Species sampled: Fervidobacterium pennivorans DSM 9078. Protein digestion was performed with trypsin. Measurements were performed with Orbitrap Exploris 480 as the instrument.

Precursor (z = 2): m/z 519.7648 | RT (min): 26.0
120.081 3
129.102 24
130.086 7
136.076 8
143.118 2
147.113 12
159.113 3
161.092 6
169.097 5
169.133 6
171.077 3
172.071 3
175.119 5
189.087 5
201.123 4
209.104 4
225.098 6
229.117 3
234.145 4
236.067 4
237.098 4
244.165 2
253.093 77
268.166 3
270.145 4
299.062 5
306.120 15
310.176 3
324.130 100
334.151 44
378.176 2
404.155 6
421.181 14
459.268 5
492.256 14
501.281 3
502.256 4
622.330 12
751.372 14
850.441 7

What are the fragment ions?
136.076 immonium Y | 161.092 a2 | 171.077 b2-H2O | 175.119 y1 | 189.087 b2 | 270.145 b3-H2O | 459.268 y4 | 622.330 y5 | 751.372 y6 | 850.441 y7

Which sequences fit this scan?
  TSVEYAVNR (prob. 99%)

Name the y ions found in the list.
y1, y4, y5, y6 and y7.

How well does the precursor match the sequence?
The computed m/z is 519.7644; the error is therefore +0.8 ppm.

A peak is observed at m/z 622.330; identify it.
The peak at m/z 622.330 comes from y5, that is, the last 5 residues (YAVNR), charge 1+.